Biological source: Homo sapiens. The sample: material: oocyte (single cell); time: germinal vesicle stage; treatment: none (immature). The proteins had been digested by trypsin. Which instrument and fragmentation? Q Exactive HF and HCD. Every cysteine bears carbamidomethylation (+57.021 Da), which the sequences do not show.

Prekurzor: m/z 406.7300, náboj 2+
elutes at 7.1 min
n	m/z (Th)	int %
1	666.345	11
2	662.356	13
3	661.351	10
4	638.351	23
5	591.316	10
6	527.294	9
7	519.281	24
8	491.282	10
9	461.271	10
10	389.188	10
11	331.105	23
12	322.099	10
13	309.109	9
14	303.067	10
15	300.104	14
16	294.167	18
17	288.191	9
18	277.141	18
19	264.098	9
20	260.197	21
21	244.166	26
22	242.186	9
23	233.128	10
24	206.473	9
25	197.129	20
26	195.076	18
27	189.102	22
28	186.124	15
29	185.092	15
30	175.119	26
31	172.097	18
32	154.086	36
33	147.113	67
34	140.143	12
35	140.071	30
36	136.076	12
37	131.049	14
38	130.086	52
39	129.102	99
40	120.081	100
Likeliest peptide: HRPGAFK
Estimated probability: 0.90
Mods: none
Formula: C37H57N13O8
Theoretical neutral mass: 811.4453 Da
Mass error: +0.2 ppm
Explained intensity: 48%
Backbone bonds with an ion: 3 of 6
Precursor neutral mass: 811.445 Da
Termini: one end was not made by the enzyme
Stretches of unproven order: H1-R2, P3-A5
Assignments:
immonium F	120.08
y1-H2O	129.10
y1-NH3	130.09
y1	147.11
b2-NH3	277.14
b2	294.17
a5	491.28
b5	519.28
a6	638.35
b6	666.35